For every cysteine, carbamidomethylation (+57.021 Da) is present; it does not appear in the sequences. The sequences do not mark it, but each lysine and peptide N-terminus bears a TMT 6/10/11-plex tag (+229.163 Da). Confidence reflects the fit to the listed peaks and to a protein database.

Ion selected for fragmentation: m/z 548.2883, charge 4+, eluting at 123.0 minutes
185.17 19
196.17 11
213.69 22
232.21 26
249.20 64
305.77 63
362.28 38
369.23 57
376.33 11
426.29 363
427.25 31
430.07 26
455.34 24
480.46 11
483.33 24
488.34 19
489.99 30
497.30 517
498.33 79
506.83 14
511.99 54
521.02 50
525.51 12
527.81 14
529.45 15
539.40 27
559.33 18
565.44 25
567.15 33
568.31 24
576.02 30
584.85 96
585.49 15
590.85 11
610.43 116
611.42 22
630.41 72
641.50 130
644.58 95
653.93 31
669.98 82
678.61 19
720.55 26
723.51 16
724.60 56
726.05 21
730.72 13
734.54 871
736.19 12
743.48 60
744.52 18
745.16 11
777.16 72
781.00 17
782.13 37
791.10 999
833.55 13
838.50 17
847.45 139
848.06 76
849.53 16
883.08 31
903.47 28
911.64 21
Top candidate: EEAALCHQLGELLAGHGR (firm)
Explained intensity: 82%
Source protein: Tonsoku-like protein (TONSL, Q96HA7)
Protein positions: 25-42
Species: Homo sapiens
Precursor neutral mass: 2189.124 Da
Matched peaks: b12 2+ = 791.10; b11 2+ = 734.54; y5 = 497.30; y4 = 426.29; b13 2+ = 847.45; b9 2+ = 641.50; y6 = 610.43; b8 2+ = 584.85; y12 2+ = 644.58; b10 2+ = 669.98; y5 isotope = 498.33; b4 = 630.41; y5 2+ = 249.20; y6 2+ = 305.77; b5 = 743.48; y3 = 369.23; y13 2+ = 724.60; y7 2+ = 362.28; y4 isotope = 427.25; b14 2+ = 883.08; b6 = 903.47; y2 = 232.21; y9 2+ = 455.34; y6 isotope = 611.42; y4 2+ = 213.69; b15 2+ = 911.64; b5 isotope = 744.52

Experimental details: Sample source (organism): Homo sapiens. Recorded for this sample: run type: fraction series; strain: Jurkat; material: cells; health: T-cell acute lymphoblastic leukemia cell line; time: 4 hours; tmt channels: vehicle (DMSO) x3, ALV1 1 µM, ALV2 1 µM; fraction: 10. Digestion was done with trypsin. These are CID spectra acquired on Orbitrap Fusion Lumos. Fragment masses are of low resolution, good to about 0.5 m/z.